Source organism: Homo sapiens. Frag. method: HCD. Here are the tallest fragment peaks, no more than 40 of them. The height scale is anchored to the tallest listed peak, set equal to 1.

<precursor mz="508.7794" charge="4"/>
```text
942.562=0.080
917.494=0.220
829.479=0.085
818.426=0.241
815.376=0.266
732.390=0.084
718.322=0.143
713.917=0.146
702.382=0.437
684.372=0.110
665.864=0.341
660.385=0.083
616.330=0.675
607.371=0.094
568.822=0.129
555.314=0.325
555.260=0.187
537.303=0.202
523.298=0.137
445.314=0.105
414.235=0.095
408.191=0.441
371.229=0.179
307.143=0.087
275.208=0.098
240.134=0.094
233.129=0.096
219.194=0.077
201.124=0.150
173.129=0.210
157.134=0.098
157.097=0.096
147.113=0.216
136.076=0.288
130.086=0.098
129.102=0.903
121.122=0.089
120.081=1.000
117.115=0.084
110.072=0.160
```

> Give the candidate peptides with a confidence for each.
KELPSFVGEKVDEEGLKK (very strong)

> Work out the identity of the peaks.
- 147.113: y1
- 275.208: y2
- 445.314: y4
- 818.426: y7
- 917.494: y8
- 523.298: y9(2+)
- 616.330: y11(2+)
- 665.864: y12(2+)
- 371.229: b3
- 555.314: b5
- 702.382: b6
- 129.102: y1-H2O
- 130.086: y1-NH3
- 240.134: b2-H2O
- 537.303: b5-H2O
- 684.372: b6-H2O
- 157.097: int. VG
- 414.235: int. VGEK
- 120.081: imm F